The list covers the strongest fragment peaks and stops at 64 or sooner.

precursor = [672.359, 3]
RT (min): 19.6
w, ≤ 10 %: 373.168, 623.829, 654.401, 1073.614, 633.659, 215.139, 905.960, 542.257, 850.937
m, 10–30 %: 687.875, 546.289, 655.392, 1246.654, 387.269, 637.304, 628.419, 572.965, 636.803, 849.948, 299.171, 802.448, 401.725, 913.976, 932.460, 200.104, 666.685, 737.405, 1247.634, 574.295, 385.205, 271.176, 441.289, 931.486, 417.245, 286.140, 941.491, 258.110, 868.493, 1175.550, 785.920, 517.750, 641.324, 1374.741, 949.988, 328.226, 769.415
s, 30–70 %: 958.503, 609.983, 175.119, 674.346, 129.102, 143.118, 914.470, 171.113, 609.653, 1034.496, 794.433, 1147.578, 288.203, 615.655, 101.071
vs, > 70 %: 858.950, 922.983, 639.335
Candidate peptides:
  VAQENVKVICEKQEELR (prob. 0.99)
Share of listed intensity explained: 69%
Bond coverage: 16 of 16
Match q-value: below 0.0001
Peak identities: 175.119 is y(1); 288.203 is y(2); 417.245 is y(3); 546.289 is y(4); 674.346 is y(5); 802.448 is y(6); 401.725 is y(6)++; 931.486 is y(7); 1034.496 is y(8); 517.750 is y(8)++; 1147.578 is y(9); 574.295 is y(9)++; 1246.654 is y(10); 623.829 is y(10)++; 1374.741 is y(11); 687.875 is y(11)++; 737.405 is y(12)++; 794.433 is y(13)++; 858.950 is y(14)++; 922.983 is y(15)++; 615.655 is y(15)+++; 958.503 is y(16)++; 639.335 is y(16)+++; 171.113 is b(2); 299.171 is b(3); 542.257 is b(5); 641.324 is b(6); 769.415 is b(7); 868.493 is b(8); 785.920 is y(13)-NH3++; 849.948 is y(14)-H2O++; 913.976 is y(15)-H2O++; 949.988 is y(16)-NH3++; 143.118 is a(2); 271.176 is a(3); 666.685 is precursor-NH3+++; 200.104 is int AQ; 258.110 is int QE; 101.071 is Imm-Q

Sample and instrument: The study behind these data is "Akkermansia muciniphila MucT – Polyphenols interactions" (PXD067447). Organism(s): Akkermansia muciniphila ATCC BAA-835. Conditions of this sample: strain: MucT (ATCC BAA-835); material: cells; medium: basal medium; treatment: vehicle control; time: 12 h. Peptides were produced with trypsin as the protease. Mass spectrometer Orbitrap Exploris 480, fragmentation HCD.